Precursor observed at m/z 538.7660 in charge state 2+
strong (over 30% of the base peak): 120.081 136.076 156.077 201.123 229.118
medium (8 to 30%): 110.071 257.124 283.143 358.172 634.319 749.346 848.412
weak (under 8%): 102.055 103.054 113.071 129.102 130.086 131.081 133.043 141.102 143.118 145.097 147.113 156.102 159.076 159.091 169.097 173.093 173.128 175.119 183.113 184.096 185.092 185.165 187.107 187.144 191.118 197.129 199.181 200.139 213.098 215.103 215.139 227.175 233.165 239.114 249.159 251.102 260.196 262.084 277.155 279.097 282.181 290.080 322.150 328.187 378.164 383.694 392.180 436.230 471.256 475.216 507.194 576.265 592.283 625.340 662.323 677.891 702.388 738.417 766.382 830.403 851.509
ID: DLVDYITTH [near certain]
Chemical formula: C48H73N11O17
Calculated monoisotopic mass: 1075.5186 Da
Precursor error: -1.1 ppm
Matched intensity: 67%
Backbone bonds with an ion: 7 of 8
Organism: Homo sapiens
Neutral mass: 1075.517 Da
Order taken from the database: D1-L2
Ions assigned:
m/z 110.071: Imm-H
m/z 136.076: Imm-Y
m/z 156.077: y1
m/z 187.107: internal VD-CO
m/z 187.144: internal IT-CO
m/z 197.129: internal IT-H2O
m/z 201.123: a2
m/z 215.103: internal VD
m/z 215.139: internal IT
m/z 229.118: b2
m/z 239.114: y2-H2O
m/z 249.159: internal YI-CO
m/z 251.102: internal DY-CO
m/z 257.124: y2
m/z 277.155: internal YI
m/z 279.097: internal DY
m/z 328.187: b3
m/z 358.172: y3
m/z 378.164: internal VDY
m/z 392.180: internal DYI
m/z 471.256: y4
m/z 634.319: y5
m/z 749.346: y6
m/z 830.403: y7-H2O
m/z 848.412: y7

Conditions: Species sampled: Homo sapiens. How were the ions fragmented? By HCD.